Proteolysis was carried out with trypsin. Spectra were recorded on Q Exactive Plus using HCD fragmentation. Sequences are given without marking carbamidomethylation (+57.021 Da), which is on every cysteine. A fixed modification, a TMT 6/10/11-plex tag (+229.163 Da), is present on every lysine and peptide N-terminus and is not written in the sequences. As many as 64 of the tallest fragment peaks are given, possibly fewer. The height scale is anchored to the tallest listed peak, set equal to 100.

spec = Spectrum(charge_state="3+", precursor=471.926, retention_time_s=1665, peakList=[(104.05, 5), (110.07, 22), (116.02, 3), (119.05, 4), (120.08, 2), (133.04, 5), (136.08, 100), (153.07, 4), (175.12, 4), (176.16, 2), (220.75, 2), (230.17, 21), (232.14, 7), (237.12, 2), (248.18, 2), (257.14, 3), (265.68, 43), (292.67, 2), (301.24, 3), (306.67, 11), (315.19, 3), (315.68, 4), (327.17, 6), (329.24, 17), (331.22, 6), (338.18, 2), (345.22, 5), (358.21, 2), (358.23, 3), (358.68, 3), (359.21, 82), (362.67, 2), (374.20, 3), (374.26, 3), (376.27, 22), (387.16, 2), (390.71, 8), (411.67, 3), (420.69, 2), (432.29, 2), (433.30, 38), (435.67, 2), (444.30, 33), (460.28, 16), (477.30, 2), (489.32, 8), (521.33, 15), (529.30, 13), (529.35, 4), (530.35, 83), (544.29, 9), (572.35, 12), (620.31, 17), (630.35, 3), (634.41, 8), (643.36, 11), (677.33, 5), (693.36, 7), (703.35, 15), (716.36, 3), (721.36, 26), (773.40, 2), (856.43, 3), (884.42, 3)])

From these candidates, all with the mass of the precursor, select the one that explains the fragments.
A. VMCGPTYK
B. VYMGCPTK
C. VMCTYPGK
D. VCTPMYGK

VMCTYPGK, labeled C. In terms of matched b and y ions, the counts are 5 for A, 2 for B, 9 for C and 3 for D.

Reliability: 99%
Fragment assignments:
ion	m/z
imm M	104.05
imm C(cam)	133.04
imm Y	136.08
cleaved tag	230.17
y3++	265.68
a1	301.24
b1	329.24
y1	376.27
y2	433.30
b2	460.28
y3	530.35
b3	620.31
a4	693.36
b4-H2O	703.35
b4	721.36
a5	856.43
b5	884.42